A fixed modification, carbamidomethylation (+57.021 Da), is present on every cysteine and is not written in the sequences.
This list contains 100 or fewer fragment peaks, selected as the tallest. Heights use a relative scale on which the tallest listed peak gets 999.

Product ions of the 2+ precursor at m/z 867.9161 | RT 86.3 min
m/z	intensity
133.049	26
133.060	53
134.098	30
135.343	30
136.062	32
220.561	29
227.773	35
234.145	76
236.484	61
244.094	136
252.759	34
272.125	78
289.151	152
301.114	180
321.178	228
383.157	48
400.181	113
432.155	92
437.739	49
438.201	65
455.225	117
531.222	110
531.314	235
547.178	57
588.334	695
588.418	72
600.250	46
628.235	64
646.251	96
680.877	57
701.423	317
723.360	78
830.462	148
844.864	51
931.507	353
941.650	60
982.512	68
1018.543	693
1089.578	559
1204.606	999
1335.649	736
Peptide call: VGDQMDASTELGPLSSK
Conf.: very high
Modifications: none
Precursor error: +2.0 ppm
Explained intensity: 83%
Bond coverage: 12 of 16
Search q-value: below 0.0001
Order taken from the database: V1-D3, P13-L14, S16-K17
Peaks accounted for:
234.145 y2+
244.094 internal-DQ
272.125 b3+
301.114 internal-GDQ
321.178 y3+
383.157 b4-NH3+
400.181 b4+
432.155 internal-GDQM
531.222 b5+
531.314 y5+
588.334 y6+
628.235 b6-H2O+
646.251 b6+
701.423 y7+
830.462 y8+
931.507 y9+
1018.543 y10+
1089.578 y11+
1204.606 y12+
1335.649 y13+

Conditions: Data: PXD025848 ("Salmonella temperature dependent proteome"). The biological source of the sample is Salmonella enterica subsp. enterica serovar Typhimurium str. 14028S. Sample details: strain: 14028s (NCTC 12023); genotype: wild type; material: whole cell lysate; treatment: growth temperature 20 °C; medium: LB medium. The digesting enzyme was trypsin. Acquired on Q Exactive.